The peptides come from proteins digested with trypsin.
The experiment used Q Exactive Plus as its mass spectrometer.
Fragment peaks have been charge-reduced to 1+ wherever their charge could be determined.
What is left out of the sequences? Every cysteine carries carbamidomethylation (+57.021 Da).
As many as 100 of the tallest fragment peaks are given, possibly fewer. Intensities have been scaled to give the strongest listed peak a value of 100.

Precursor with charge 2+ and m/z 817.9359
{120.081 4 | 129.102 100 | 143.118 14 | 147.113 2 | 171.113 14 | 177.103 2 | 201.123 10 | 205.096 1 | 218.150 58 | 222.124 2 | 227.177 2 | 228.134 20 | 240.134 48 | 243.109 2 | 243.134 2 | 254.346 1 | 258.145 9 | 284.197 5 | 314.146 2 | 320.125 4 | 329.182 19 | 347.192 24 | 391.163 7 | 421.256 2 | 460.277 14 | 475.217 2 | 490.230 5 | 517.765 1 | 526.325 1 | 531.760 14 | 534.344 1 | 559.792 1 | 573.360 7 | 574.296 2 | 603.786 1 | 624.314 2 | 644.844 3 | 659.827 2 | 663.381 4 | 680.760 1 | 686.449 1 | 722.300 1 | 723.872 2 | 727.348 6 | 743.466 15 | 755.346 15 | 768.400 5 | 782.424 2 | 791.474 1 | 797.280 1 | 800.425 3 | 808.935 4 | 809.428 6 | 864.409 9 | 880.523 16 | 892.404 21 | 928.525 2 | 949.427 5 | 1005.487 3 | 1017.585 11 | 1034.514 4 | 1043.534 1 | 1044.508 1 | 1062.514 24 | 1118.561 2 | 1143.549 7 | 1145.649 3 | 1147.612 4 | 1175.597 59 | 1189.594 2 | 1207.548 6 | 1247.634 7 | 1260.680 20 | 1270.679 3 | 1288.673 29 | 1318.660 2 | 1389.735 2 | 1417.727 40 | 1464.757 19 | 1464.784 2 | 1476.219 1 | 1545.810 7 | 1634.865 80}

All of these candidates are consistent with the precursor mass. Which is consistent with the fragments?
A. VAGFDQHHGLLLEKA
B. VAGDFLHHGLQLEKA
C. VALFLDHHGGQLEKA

Answer: A

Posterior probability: 0.99
Peak labels:
- parent+, 1634.865
- b11+, 1175.597
- y2+, 218.150
- int EK-H2O, 240.134
- b13+, 1417.727
- b12+, 1288.673
- y3+, 347.192
- b10+, 1062.514
- b8+, 892.404
- b3+, 228.134
- y11+, 1260.680
- y13+, 1464.757
- y3-H2O+, 329.182
- y8+, 880.523
- b7+, 755.346
- y7+, 743.466
- b2+, 171.113
- a2+, 143.118
- y4+, 460.277
- b10++, 531.760
- y9+, 1017.585
- y2-NH3+, 201.123
- a8+, 864.409
- int EK, 258.145
- int FDQ, 391.163
- b14+, 1545.810
- y5+, 573.360
- parent-NH3++, 809.428
- a7+, 727.348
- b9+, 949.427
- y14++, 768.400
- int GLL, 284.197
- b5+, 490.230
- parent-H2O++, 808.935
- immonium F, 120.081
- a10+, 1034.514
- int GFD, 320.125
- y10+, 1145.649
- b12-H2O+, 1270.679
- b12++, 644.844
- b9++, 475.217
- y12-H2O+, 1389.735
- int LE, 243.134
- int GF-CO, 177.103
- y13-H2O++, 723.872
- int LL, 227.177
- int HGLL, 421.256
- b10-H2O+, 1044.508
- y6+, 686.449
- int GF, 205.096